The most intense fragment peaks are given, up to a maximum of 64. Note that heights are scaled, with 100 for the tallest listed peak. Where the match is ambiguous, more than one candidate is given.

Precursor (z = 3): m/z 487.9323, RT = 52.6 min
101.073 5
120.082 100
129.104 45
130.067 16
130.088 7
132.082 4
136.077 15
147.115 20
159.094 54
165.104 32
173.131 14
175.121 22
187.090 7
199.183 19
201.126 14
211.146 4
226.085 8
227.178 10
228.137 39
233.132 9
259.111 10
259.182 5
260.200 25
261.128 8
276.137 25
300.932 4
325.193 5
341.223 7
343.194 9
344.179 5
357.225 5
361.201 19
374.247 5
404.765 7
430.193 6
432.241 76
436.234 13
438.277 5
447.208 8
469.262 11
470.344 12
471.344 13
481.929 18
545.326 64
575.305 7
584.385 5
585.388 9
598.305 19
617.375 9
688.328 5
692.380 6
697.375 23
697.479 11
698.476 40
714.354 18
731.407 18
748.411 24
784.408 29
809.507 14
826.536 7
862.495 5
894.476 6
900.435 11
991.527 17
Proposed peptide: QDVKPYWLAWR, 99%
PTMs: none
Error: +12.7 ppm
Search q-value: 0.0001
Precursor neutral mass: 1460.775 Da
Peak labels: y1 at 175.121, y2 at 361.201, y3 at 432.241, y4 at 545.326, y5 at 731.407, y6 at 894.476, y7 at 991.527, y2-H2O at 343.194, y2-NH3 at 344.179, b2-H2O at 226.085, b6-NH3 at 714.354, b7-NH3 at 900.435, a1 at 101.073, precursor-H2O 3+ at 481.929, internal PYW at 447.208, internal KPYW at 575.305, imm. Y at 136.077, imm. W at 159.094

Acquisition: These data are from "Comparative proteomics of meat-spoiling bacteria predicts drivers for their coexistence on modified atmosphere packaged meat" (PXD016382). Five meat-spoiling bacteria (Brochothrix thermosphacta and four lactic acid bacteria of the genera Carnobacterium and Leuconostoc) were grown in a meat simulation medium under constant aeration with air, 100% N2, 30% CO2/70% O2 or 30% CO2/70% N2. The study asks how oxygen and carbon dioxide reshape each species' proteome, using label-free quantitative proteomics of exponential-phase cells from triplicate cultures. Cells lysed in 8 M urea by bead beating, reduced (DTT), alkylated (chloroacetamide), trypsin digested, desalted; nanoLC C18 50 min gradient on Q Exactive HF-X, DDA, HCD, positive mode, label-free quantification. Sample conditions: material: bacterial cells; medium: meat simulation medium; time: exponential growth phase. The enzyme used for digestion was trypsin. Note that the data were acquired on Q Exactive HF-X with HCD fragmentation.